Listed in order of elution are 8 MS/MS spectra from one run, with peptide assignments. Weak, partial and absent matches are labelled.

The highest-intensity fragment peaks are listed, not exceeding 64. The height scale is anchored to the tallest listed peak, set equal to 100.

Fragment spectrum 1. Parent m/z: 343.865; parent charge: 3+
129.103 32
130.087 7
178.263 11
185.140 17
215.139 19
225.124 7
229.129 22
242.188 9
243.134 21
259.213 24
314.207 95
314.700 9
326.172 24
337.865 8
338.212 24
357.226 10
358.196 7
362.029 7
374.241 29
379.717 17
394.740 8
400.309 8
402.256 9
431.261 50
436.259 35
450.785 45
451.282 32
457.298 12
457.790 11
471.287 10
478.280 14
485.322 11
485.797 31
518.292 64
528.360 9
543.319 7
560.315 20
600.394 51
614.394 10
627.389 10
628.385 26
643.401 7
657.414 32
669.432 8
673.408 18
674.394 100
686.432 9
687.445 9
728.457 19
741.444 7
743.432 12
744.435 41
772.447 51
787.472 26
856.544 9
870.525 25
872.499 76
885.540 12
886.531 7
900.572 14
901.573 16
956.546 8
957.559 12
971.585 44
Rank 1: GTIDRIAQR
Probability: 99%
Molecular formula: C42H76N16O14
Monoisotopic mass: 1028.5727 Da
Explained intensity: 19%
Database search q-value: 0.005
Protein's organism: Homo sapiens
Neutral mass: 1028.573 Da
Annotated peaks:
129.103 32 unassigned
130.087 7 unassigned
178.263 11 unassigned
185.140 17 unassigned
215.139 19 unassigned
225.124 7 unassigned
229.129 22 unassigned
242.188 9 unassigned
243.134 21 unassigned
259.213 24 unassigned
314.207 95 unassigned
314.700 9 unassigned
326.172 24 unassigned
337.865 8 precursor-H2O^3
338.212 24 unassigned
357.226 10 unassigned
358.196 7 z3
362.029 7 unassigned
374.241 29 unassigned
379.717 17 y6^2
394.740 8 unassigned
400.309 8 unassigned
402.256 9 unassigned
431.261 50 unassigned
436.259 35 y7^2
450.785 45 unassigned
451.282 32 unassigned
457.298 12 unassigned
457.790 11 unassigned
471.287 10 z4
478.280 14 unassigned
485.322 11 unassigned
485.797 31 unassigned
518.292 64 unassigned
528.360 9 unassigned
543.319 7 unassigned
560.315 20 c5
600.394 51 unassigned
614.394 10 unassigned
627.389 10 z5
628.385 26 unassigned
643.401 7 y5
657.414 32 unassigned
669.432 8 unassigned
673.408 18 c6
674.394 100 unassigned
686.432 9 unassigned
687.445 9 unassigned
728.457 19 unassigned
741.444 7 unassigned
743.432 12 c7-H
744.435 41 c7
772.447 51 unassigned
787.472 26 unassigned
856.544 9 unassigned
870.525 25 unassigned
872.499 76 c8
885.540 12 unassigned
886.531 7 unassigned
900.572 14 unassigned
901.573 16 unassigned
956.546 8 z8
957.559 12 unassigned
971.585 44 unassigned

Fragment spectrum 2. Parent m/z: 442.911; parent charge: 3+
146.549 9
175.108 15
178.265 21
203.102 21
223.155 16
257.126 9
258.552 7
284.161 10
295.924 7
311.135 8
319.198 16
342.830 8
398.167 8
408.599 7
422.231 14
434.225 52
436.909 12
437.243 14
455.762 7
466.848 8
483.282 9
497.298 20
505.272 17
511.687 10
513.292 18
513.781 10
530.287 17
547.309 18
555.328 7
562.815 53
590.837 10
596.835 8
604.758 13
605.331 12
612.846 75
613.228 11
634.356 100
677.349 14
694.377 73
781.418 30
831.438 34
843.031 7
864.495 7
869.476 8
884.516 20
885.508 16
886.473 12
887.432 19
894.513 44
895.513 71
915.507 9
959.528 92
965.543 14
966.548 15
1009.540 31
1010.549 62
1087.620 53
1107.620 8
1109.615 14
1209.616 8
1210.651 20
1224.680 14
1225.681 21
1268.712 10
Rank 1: TTVDIFHKKHT
Probability: 99%
Molecular formula: C60H95N17O17
Monoisotopic mass: 1325.7092 Da
Explained intensity: 74%
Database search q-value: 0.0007
Protein's organism: Homo sapiens
Neutral mass: 1325.711 Da
Annotated peaks:
146.549 9 unassigned
175.108 15 a2
178.265 21 unassigned
203.102 21 b2
223.155 16 unassigned
257.126 9 y2
258.552 7 unassigned
284.161 10 b3-H2O
295.924 7 unassigned
311.135 8 unassigned
319.198 16 c3
342.830 8 unassigned
398.167 8 unassigned
408.599 7 unassigned
422.231 14 unassigned
434.225 52 c4
436.909 12 precursor-H2O^3
437.243 14 precursor-NH3^3
455.762 7 y7^2
466.848 8 unassigned
483.282 9 unassigned
497.298 20 z4
505.272 17 z8^2
511.687 10 unassigned
513.292 18 unassigned
513.781 10 unassigned
530.287 17 b5
547.309 18 c5
555.328 7 unassigned
562.815 53 y9^2
590.837 10 unassigned
596.835 8 unassigned
604.758 13 unassigned
605.331 12 z10^2
612.846 75 c10^2
613.228 11 unassigned
634.356 100 z5
677.349 14 b6
694.377 73 c6
781.418 30 z6
831.438 34 c7
843.031 7 unassigned
864.495 7 unassigned
869.476 8 unassigned
884.516 20 unassigned
885.508 16 unassigned
886.473 12 unassigned
887.432 19 unassigned
894.513 44 z7
895.513 71 z7+H
915.507 9 unassigned
959.528 92 c8
965.543 14 unassigned
966.548 15 unassigned
1009.540 31 z8
1010.549 62 z8+H
1087.620 53 c9
1107.620 8 unassigned
1109.615 14 z9+H
1209.616 8 unassigned
1210.651 20 z10+H
1224.680 14 c10
1225.681 21 y10
1268.712 10 unassigned

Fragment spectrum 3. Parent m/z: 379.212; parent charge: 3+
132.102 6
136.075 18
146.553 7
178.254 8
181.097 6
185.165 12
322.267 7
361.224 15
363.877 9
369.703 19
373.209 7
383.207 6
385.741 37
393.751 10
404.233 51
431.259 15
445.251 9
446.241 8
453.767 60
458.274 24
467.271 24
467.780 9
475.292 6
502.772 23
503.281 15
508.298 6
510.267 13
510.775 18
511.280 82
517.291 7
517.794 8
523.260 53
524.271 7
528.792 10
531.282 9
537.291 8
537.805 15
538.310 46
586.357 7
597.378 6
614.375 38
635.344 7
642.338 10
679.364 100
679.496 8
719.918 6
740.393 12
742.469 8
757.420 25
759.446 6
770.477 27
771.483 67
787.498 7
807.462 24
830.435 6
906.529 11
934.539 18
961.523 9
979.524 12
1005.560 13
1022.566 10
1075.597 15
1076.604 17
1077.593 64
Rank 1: DAYRRKVDL
Probability: 99%
Molecular formula: C49H82N16O15
Monoisotopic mass: 1134.6146 Da
Explained intensity: 55%
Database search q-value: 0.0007
Protein's organism: Homo sapiens
Neutral mass: 1134.614 Da
Annotated peaks:
132.102 6 y1
136.075 18 immonium Y
146.553 7 unassigned
178.254 8 unassigned
181.097 6 unassigned
185.165 12 unassigned
322.267 7 unassigned
361.224 15 unassigned
363.877 9 unassigned
369.703 19 unassigned
373.209 7 precursor-H2O^3
383.207 6 unassigned
385.741 37 z6^2
393.751 10 y6^2
404.233 51 c6^2
431.259 15 unassigned
445.251 9 b7^2
446.241 8 unassigned
453.767 60 c7^2
458.274 24 z4
467.271 24 z7^2
467.780 9 unassigned
475.292 6 unassigned
502.772 23 b8^2
503.281 15 unassigned
508.298 6 unassigned
510.267 13 unassigned
510.775 18 unassigned
511.280 82 c8^2
517.291 7 unassigned
517.794 8 unassigned
523.260 53 c4
524.271 7 unassigned
528.792 10 unassigned
531.282 9 unassigned
537.291 8 unassigned
537.805 15 unassigned
538.310 46 unassigned
586.357 7 unassigned
597.378 6 unassigned
614.375 38 z5
635.344 7 unassigned
642.338 10 unassigned
679.364 100 c5
679.496 8 unassigned
719.918 6 unassigned
740.393 12 unassigned
742.469 8 unassigned
757.420 25 unassigned
759.446 6 unassigned
770.477 27 z6
771.483 67 z6+H
787.498 7 unassigned
807.462 24 c6
830.435 6 unassigned
906.529 11 c7
934.539 18 unassigned
961.523 9 unassigned
979.524 12 unassigned
1005.560 13 unassigned
1022.566 10 unassigned
1075.597 15 unassigned
1076.604 17 unassigned
1077.593 64 unassigned

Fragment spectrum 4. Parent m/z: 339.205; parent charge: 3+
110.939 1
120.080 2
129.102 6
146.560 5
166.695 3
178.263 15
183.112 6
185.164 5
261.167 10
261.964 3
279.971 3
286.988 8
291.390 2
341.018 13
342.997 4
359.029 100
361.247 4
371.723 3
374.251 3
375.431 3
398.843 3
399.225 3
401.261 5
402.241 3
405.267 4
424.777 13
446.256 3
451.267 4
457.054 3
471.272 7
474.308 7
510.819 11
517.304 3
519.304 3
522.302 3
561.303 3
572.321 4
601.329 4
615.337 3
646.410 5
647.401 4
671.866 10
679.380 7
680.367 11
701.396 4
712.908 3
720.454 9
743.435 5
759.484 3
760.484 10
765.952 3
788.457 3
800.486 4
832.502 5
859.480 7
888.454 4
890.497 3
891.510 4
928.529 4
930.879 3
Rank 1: none found
Neutral mass: 1014.593 Da

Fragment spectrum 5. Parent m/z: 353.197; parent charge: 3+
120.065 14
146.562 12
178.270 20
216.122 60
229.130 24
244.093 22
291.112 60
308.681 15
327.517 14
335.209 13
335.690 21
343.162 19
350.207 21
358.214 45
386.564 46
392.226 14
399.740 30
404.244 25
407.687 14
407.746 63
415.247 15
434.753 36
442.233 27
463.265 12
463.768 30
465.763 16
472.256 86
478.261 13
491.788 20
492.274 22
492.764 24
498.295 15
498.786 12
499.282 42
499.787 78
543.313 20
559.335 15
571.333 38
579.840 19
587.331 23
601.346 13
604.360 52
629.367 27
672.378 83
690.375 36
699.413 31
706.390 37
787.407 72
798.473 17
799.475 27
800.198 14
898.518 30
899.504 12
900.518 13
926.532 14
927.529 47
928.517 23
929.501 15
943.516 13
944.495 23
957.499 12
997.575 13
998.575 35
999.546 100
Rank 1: DQVVGRDRL
Probability: 99%
Molecular formula: C43H76N16O15
Monoisotopic mass: 1056.5676 Da
Explained intensity: 36%
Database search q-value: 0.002
Protein's organism: Homo sapiens
Neutral mass: 1056.569 Da
Annotated peaks:
120.065 14 unassigned
146.562 12 unassigned
178.270 20 unassigned
216.122 60 unassigned
229.130 24 unassigned
244.093 22 b2
291.112 60 unassigned
308.681 15 y5^2
327.517 14 unassigned
335.209 13 unassigned
335.690 21 unassigned
343.162 19 b3
350.207 21 z6^2
358.214 45 y6^2
386.564 46 unassigned
392.226 14 unassigned
399.740 30 z7^2
404.244 25 unassigned
407.687 14 unassigned
407.746 63 y7^2
415.247 15 unassigned
434.753 36 unassigned
442.233 27 b4
463.265 12 y8-NH3^2
463.768 30 z8^2
465.763 16 unassigned
472.256 86 c8^2
478.261 13 unassigned
491.788 20 unassigned
492.274 22 unassigned
492.764 24 unassigned
498.295 15 unassigned
498.786 12 unassigned
499.282 42 unassigned
499.787 78 unassigned
543.313 20 z4
559.335 15 y4
571.333 38 unassigned
579.840 19 unassigned
587.331 23 unassigned
601.346 13 z5+H
604.360 52 unassigned
629.367 27 unassigned
672.378 83 c6
690.375 36 unassigned
699.413 31 z6
706.390 37 unassigned
787.407 72 c7
798.473 17 z7
799.475 27 z7+H
800.198 14 unassigned
898.518 30 unassigned
899.504 12 unassigned
900.518 13 unassigned
926.532 14 z8
927.529 47 unassigned
928.517 23 unassigned
929.501 15 unassigned
943.516 13 c8
944.495 23 unassigned
957.499 12 unassigned
997.575 13 unassigned
998.575 35 unassigned
999.546 100 unassigned

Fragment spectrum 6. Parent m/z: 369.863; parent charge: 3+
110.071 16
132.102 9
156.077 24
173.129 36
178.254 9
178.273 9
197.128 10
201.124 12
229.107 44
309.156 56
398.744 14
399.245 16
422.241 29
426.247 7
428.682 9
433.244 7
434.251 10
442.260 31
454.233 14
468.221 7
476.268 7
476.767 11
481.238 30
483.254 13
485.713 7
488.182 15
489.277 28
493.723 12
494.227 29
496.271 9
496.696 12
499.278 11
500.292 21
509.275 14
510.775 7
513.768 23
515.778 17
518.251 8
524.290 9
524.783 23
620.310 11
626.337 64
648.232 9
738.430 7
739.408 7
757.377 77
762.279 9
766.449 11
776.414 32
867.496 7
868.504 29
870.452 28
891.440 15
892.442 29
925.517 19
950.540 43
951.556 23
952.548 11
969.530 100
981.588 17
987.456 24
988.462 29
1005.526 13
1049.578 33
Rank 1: SLDRHMLVH
Probability: 99%
Molecular formula: C47H78N16O13S
Monoisotopic mass: 1106.5655 Da
Explained intensity: 37%
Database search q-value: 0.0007
Protein's organism: Homo sapiens
Neutral mass: 1106.567 Da
Annotated peaks:
110.071 16 immonium H
132.102 9 unassigned
156.077 24 y1
173.129 36 a2
178.254 9 unassigned
178.273 9 unassigned
197.128 10 unassigned
201.124 12 b2
229.107 44 unassigned
309.156 56 unassigned
398.744 14 unassigned
399.245 16 unassigned
422.241 29 unassigned
426.247 7 unassigned
428.682 9 unassigned
433.244 7 unassigned
434.251 10 unassigned
442.260 31 unassigned
454.233 14 y7^2
468.221 7 unassigned
476.268 7 unassigned
476.767 11 unassigned
481.238 30 unassigned
483.254 13 z4
485.713 7 unassigned
488.182 15 unassigned
489.277 28 c4
493.723 12 unassigned
494.227 29 unassigned
496.271 9 unassigned
496.696 12 unassigned
499.278 11 unassigned
500.292 21 unassigned
509.275 14 unassigned
510.775 7 y8^2
513.768 23 unassigned
515.778 17 unassigned
518.251 8 unassigned
524.290 9 unassigned
524.783 23 unassigned
620.310 11 z5
626.337 64 c5
648.232 9 unassigned
738.430 7 unassigned
739.408 7 unassigned
757.377 77 c6
762.279 9 unassigned
766.449 11 unassigned
776.414 32 z6
867.496 7 unassigned
868.504 29 unassigned
870.452 28 unassigned
891.440 15 z7
892.442 29 z7+H
925.517 19 unassigned
950.540 43 unassigned
951.556 23 unassigned
952.548 11 unassigned
969.530 100 c8
981.588 17 unassigned
987.456 24 unassigned
988.462 29 unassigned
1005.526 13 z8+H
1049.578 33 unassigned

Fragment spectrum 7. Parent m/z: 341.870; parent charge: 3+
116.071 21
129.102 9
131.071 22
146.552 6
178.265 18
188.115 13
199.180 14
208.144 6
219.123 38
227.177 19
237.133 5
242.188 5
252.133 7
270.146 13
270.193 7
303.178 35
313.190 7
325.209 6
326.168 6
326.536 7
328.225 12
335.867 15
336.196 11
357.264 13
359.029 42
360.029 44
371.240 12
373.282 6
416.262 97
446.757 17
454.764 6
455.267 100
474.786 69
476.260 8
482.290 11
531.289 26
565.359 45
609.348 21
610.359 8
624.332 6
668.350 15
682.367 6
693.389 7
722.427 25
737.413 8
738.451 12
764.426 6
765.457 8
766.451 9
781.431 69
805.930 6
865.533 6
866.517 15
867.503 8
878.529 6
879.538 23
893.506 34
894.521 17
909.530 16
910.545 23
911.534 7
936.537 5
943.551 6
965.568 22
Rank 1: ERIDHIKL
Probability: 95%
Molecular formula: C45H78N14O13
Monoisotopic mass: 1022.5873 Da
Explained intensity: 46%
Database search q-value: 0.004
Protein's organism: Homo sapiens
Neutral mass: 1022.588 Da
Annotated peaks:
116.071 21 unassigned
129.102 9 unassigned
131.071 22 unassigned
146.552 6 unassigned
178.265 18 unassigned
188.115 13 unassigned
199.180 14 unassigned
208.144 6 unassigned
219.123 38 unassigned
227.177 19 unassigned
237.133 5 unassigned
242.188 5 y2-H2O
252.133 7 unassigned
270.146 13 unassigned
270.193 7 internal RI
303.178 35 c2
313.190 7 y5^2
325.209 6 unassigned
326.168 6 b5^2
326.536 7 unassigned
328.225 12 unassigned
335.867 15 precursor-H2O^3
336.196 11 precursor-NH3^3
357.264 13 z3
359.029 42 unassigned
360.029 44 unassigned
371.240 12 a3
373.282 6 y3
416.262 97 c3
446.757 17 b7^2
454.764 6 unassigned
455.267 100 c7^2
474.786 69 unassigned
476.260 8 unassigned
482.290 11 unassigned
531.289 26 c4
565.359 45 unassigned
609.348 21 z5
610.359 8 z5+H
624.332 6 unassigned
668.350 15 c5
682.367 6 unassigned
693.389 7 unassigned
722.427 25 z6
737.413 8 unassigned
738.451 12 y6
764.426 6 unassigned
765.457 8 unassigned
766.451 9 unassigned
781.431 69 c6
805.930 6 unassigned
865.533 6 unassigned
866.517 15 unassigned
867.503 8 unassigned
878.529 6 z7
879.538 23 z7+H
893.506 34 unassigned
894.521 17 unassigned
909.530 16 c7
910.545 23 unassigned
911.534 7 unassigned
936.537 5 unassigned
943.551 6 unassigned
965.568 22 unassigned

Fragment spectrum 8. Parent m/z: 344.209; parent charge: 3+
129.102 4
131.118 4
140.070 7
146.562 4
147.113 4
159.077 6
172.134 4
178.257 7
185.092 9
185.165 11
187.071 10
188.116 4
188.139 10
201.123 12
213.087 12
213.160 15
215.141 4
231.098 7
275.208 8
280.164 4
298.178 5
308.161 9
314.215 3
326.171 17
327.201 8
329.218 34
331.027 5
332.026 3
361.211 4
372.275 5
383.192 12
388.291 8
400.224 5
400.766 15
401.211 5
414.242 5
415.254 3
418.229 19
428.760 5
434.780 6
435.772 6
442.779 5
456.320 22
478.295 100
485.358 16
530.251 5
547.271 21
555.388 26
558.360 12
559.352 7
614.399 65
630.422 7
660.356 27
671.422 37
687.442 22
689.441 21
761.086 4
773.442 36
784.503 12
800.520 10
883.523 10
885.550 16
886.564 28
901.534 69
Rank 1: ETIGEILKK
Probability: 99%
Molecular formula: C46H83N11O15
Monoisotopic mass: 1029.6070 Da
Explained intensity: 56%
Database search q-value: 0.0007
Protein's organism: Homo sapiens
Neutral mass: 1029.605 Da
Annotated peaks:
129.102 4 y1-H2O
131.118 4 unassigned
140.070 7 unassigned
146.562 4 unassigned
147.113 4 y1
159.077 6 internal GE-CO
172.134 4 unassigned
178.257 7 unassigned
185.092 9 unassigned
185.165 11 unassigned
187.071 10 internal GE
188.116 4 unassigned
188.139 10 unassigned
201.123 12 unassigned
213.087 12 b2-H2O
213.160 15 unassigned
215.141 4 internal TI
231.098 7 b2
275.208 8 y2
280.164 4 unassigned
298.178 5 unassigned
308.161 9 unassigned
314.215 3 unassigned
326.171 17 b3-H2O
327.201 8 unassigned
329.218 34 unassigned
331.027 5 unassigned
332.026 3 unassigned
361.211 4 c3
372.275 5 z3
383.192 12 b4-H2O
388.291 8 y3
400.224 5 unassigned
400.766 15 y7^2
401.211 5 unassigned
414.242 5 unassigned
415.254 3 unassigned
418.229 19 c4
428.760 5 unassigned
434.780 6 unassigned
435.772 6 unassigned
442.779 5 y8-NH3^2
456.320 22 unassigned
478.295 100 unassigned
485.358 16 z4
530.251 5 b5
547.271 21 c5
555.388 26 unassigned
558.360 12 unassigned
559.352 7 unassigned
614.399 65 z5
630.422 7 y5
660.356 27 c6
671.422 37 z6
687.442 22 y6
689.441 21 unassigned
761.086 4 unassigned
773.442 36 c7
784.503 12 z7
800.520 10 y7
883.523 10 unassigned
885.550 16 z8
886.564 28 z8+H
901.534 69 c8

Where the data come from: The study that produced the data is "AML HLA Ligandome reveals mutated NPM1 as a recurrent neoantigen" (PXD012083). Material from Homo sapiens was analysed. Sample details: clinical group: acute myeloid leukemia; extract: HLA-bound peptides (immunoprecipitation). Data were acquired on peptides that had not been treated with a protease. The data were collected using EThcD fragmentation.